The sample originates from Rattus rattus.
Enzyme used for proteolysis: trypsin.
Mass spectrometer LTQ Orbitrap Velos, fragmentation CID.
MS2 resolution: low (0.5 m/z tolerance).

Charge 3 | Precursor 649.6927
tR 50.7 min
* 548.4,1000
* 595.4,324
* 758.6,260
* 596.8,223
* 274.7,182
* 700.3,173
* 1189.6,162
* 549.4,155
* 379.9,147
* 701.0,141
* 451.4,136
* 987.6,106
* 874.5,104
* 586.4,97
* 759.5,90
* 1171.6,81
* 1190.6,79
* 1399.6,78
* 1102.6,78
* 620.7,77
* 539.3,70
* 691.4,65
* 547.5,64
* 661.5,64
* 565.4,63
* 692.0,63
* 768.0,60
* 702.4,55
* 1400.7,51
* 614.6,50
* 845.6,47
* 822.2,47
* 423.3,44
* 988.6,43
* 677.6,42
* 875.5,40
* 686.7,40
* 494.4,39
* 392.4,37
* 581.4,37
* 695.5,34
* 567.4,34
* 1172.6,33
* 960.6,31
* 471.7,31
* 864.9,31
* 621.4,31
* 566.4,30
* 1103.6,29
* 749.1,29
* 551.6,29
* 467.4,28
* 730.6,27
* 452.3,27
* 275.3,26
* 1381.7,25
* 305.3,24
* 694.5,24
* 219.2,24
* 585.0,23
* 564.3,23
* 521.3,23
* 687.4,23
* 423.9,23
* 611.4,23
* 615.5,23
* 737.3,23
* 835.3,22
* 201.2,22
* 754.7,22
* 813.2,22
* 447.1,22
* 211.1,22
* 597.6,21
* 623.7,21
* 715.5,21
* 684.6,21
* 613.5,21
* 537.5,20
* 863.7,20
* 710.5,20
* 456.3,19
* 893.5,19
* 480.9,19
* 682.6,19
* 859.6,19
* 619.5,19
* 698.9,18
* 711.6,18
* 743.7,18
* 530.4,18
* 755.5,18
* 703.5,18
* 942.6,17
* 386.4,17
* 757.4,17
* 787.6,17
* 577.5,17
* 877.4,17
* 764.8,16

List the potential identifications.
(+304.21)-SFYGDLDSPLPK(+304.21)
ID confidence: firm

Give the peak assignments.
y2 2+ (274.7), y4 2+ (379.9), b1 (392.4), y1 (451.4), y1 isotope (452.3), b6 2+ (494.4), b2-H2O (521.3), y7 2+ (537.5), b2 (539.3), y2 (548.4), y2 isotope (549.4), y3 (661.5), b10 2+ (700.3), b3 (702.4), b3 isotope (703.5), y4 (758.6), y5 (845.6), b5 (874.5), b5 isotope (875.5), y6 (960.6), b6 (987.6), b6 isotope (988.6), b7 (1102.6), b7 isotope (1103.6), b8-H2O (1171.6), b8-H2O isotope (1172.6), b8 (1189.6), b8 isotope (1190.6), b10-H2O (1381.7)

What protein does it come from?
MTCL family member 3 (Mtcl3, A0ABK0L8H3, Rattus norvegicus), residues 559 to 570.

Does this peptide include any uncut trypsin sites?
Missed cleavages: none.